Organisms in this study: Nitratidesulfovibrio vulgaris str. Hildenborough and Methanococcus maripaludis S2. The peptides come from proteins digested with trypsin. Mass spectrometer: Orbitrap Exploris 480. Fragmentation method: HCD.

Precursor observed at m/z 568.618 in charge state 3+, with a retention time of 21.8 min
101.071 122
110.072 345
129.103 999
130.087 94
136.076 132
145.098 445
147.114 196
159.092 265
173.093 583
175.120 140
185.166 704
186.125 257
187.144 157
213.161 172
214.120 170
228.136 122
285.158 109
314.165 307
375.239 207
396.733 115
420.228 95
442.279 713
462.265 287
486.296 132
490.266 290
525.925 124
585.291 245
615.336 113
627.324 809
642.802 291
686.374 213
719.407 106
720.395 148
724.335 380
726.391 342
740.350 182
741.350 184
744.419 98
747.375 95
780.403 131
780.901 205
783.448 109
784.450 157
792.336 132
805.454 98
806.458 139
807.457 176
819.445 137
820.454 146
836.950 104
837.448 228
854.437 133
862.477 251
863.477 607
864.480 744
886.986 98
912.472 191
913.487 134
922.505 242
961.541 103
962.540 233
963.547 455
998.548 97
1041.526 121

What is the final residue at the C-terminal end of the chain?
Arginine, written R.

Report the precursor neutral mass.
M = (m/z − 1.00728) × 3 = 1702.832 Da.

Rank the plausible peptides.
AGKYDGAEWVHDSLR
Confidence: strong, 90%
Lower-ranked matches: none

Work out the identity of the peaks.
a2	101.07
imm. H	110.07
imm. Y	136.08
imm. W	159.09
y1	175.12
y5++	314.17
y3	375.24
b4	420.23
y4	490.27
y13+++	525.93
y10++	585.29
y5	627.32
y11++	642.80
y12++	724.34
y6	726.39
y7	912.47
y8	1041.53
Looks chimeric with: AGVVQHQVVNNLPLGR, 3+, precursor 567.66. Ions: b3 228.14, y4 442.28, y7 783.45, b8 819.45